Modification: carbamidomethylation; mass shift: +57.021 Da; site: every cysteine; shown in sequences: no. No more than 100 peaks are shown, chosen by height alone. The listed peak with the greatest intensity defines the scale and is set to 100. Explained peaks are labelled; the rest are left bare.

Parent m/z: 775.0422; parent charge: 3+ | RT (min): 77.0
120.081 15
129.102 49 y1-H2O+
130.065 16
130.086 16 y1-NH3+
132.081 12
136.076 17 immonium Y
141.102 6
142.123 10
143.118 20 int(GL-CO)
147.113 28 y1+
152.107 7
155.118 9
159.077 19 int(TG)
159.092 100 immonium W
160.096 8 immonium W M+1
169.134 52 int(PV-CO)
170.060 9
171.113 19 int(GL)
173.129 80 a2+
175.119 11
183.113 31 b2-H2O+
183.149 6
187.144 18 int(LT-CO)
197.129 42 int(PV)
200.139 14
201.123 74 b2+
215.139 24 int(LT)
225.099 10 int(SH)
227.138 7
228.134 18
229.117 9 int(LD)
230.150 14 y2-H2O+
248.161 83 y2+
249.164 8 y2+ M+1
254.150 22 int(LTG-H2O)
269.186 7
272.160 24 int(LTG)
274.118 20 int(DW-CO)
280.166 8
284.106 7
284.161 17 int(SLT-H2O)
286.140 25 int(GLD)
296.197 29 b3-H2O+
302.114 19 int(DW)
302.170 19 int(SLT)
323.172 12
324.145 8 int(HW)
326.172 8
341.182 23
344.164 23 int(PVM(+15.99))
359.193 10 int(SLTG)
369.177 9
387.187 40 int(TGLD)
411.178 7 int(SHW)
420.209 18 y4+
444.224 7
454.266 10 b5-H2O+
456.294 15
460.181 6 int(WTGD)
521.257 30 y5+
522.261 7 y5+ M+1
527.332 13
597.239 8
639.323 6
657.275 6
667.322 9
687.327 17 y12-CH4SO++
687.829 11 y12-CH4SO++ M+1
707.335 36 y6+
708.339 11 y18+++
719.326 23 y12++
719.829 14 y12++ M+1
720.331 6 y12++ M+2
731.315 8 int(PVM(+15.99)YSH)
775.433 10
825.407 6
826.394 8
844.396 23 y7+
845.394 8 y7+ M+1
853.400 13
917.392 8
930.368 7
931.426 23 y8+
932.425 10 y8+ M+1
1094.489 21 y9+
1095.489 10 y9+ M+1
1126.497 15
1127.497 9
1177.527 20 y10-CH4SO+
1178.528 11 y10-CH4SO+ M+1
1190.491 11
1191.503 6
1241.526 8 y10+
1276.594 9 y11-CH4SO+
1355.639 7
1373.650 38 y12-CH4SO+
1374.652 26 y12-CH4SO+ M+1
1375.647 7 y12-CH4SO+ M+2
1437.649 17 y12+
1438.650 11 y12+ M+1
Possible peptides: {"ISLTGLDWPVM(+15.99)YSHWTGDTK": "high, 99%"}
Modifications: oxidation on M11; Molecular formula: C106H155N25O32S; Monoisotopic mass: 2322.0991 Da; Error: +2.5 ppm; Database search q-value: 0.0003; Residues whose order the peaks leave open: I1-S2, L3-W8, P9-V10, G17-D18

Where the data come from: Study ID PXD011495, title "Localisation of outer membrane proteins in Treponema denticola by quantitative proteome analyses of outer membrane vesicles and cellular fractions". The biological source of the sample is Treponema denticola ATCC 35405. The sample: strain: ATCC 35405. The protease used was trypsin. Instrument = Q Exactive; fragmentation = HCD.